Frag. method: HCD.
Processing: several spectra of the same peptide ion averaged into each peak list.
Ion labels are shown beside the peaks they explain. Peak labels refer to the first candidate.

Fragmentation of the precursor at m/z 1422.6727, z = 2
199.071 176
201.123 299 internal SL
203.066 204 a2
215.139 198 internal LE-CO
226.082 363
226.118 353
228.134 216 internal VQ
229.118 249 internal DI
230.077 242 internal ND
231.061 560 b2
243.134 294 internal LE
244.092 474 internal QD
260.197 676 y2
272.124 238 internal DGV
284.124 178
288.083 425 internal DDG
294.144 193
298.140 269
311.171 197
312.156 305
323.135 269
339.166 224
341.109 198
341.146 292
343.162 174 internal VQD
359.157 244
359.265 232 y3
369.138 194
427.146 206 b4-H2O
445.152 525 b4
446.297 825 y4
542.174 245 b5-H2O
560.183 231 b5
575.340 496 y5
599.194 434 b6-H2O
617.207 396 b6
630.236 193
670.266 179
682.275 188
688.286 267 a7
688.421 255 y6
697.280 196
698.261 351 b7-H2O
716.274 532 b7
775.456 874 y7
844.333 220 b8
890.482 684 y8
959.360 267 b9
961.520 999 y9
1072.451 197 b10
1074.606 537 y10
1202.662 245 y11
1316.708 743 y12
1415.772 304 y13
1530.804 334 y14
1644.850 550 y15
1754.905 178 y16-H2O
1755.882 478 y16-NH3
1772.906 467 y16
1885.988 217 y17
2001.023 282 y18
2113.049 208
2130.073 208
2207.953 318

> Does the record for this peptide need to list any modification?
The answer is yes: deamidation on N1.

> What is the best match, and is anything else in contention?
N[+0.9840]DVDDGVQDIQNDVNQLADSLESVLK [high, 99%]

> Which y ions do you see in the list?
y2, y3, y4, y5, y6, y7, y8, y9, y10, y11, y12, y13, y14, y15, y16, y17 and y18.

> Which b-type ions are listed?
b2, b4, b5, b6, b7, b8, b9 and b10.

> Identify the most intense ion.
The identity of the m/z 961.520 peak is y9: the last 9 residues (ADSLESVLK), charge 1+.